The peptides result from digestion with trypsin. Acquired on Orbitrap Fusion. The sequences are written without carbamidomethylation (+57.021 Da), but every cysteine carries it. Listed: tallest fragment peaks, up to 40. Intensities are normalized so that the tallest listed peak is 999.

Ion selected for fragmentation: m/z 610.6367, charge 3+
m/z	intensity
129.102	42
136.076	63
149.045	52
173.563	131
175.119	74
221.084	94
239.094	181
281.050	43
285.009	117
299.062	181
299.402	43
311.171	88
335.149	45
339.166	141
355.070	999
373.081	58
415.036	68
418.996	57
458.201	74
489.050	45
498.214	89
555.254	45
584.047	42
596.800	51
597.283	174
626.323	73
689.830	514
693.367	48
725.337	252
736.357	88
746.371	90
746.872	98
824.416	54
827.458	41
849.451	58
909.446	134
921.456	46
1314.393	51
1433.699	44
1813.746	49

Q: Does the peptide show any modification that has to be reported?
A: Yes; cyclisation to pyroglutamate on the N-terminus.

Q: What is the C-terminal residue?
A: Arginine (R)

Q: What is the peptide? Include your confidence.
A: [Gln->pyro-Glu]-QNLIGERDPVQVYCR
Certainty: 0.99

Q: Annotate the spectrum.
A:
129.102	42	unassigned
136.076	63	immonium Y
149.045	52	unassigned
173.563	131	unassigned
175.119	74	y1
221.084	94	unassigned
239.094	181	unassigned
281.050	43	unassigned
285.009	117	unassigned
299.062	181	unassigned
299.402	43	unassigned
311.171	88	a3
335.149	45	y2
339.166	141	b3
355.070	999	unassigned
373.081	58	unassigned
415.036	68	unassigned
418.996	57	unassigned
458.201	74	internal GERD
489.050	45	unassigned
498.214	89	y3
555.254	45	unassigned
584.047	42	unassigned
596.800	51	y9²⁺
597.283	174	y4
626.323	73	unassigned
689.830	514	y11²⁺
693.367	48	unassigned
725.337	252	y5
736.357	88	unassigned
746.371	90	y12²⁺
746.872	98	y12²⁺ iso1
824.416	54	y6
827.458	41	unassigned
849.451	58	unassigned
909.446	134	b8
921.456	46	y7
1314.393	51	unassigned
1433.699	44	unassigned
1813.746	49	unassigned

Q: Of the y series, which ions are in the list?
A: y1, y2, y3, y4, y5, y6, y7, y9, y11 and y12.